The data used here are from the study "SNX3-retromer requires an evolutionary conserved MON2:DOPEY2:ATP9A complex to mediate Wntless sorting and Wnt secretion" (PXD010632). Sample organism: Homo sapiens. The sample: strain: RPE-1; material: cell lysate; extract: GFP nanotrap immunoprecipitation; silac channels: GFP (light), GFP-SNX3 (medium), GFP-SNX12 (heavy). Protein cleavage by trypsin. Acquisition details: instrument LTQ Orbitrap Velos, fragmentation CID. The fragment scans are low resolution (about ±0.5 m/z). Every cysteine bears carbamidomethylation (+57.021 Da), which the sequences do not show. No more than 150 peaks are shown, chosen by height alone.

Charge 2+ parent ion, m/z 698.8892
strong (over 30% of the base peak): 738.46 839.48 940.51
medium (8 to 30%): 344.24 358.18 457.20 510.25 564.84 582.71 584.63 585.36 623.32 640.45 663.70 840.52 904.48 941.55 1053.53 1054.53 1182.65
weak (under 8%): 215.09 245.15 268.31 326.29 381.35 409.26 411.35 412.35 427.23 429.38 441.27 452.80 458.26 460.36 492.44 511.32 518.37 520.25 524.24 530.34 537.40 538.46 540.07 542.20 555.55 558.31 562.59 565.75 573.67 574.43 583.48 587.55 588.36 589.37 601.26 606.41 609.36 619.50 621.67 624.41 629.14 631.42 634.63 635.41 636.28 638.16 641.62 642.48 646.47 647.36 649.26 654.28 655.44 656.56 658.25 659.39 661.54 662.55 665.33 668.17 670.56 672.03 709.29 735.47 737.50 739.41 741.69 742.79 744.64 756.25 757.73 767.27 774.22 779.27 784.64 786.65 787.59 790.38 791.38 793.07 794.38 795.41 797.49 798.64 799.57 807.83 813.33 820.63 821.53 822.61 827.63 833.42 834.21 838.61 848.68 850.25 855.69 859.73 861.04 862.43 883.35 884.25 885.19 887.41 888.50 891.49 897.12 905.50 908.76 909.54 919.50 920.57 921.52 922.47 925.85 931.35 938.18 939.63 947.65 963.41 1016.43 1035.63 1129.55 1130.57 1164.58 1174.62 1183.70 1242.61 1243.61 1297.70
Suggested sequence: VDELTTDLEILK(+8.01) (confidence 0.99)
PTMs: a heavy SILAC label on K12
Error: +3.6 ppm
Intensity explained: 48%
Cleavages seen: 11 of 11
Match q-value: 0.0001
Protein: Dynactin subunit 1 (DCTN1, Q14203)
Peak annotations:
b2 215.09
b3 344.24
y3 381.35
b4 457.20
b4 iso1 458.26
y4 510.25
y4 iso1 511.32
b5 558.31
y10-H2O++ 582.71
y5-NH3 606.41
y5 623.32
y5 iso1 624.41
y11-H2O++ 640.45
b6 659.39
y6 738.46
y6 iso1 739.41
y7 839.48
y7 iso1 840.52
b8 887.41
b8 iso1 888.50
y8 940.51
y8 iso1 941.55
b9 1016.43
y9-H2O 1035.63
y9 1053.53
y9 iso1 1054.53
b10 1129.55
b10 iso1 1130.57
y10 1182.65
y10 iso1 1183.70
b11 1242.61
y11 1297.70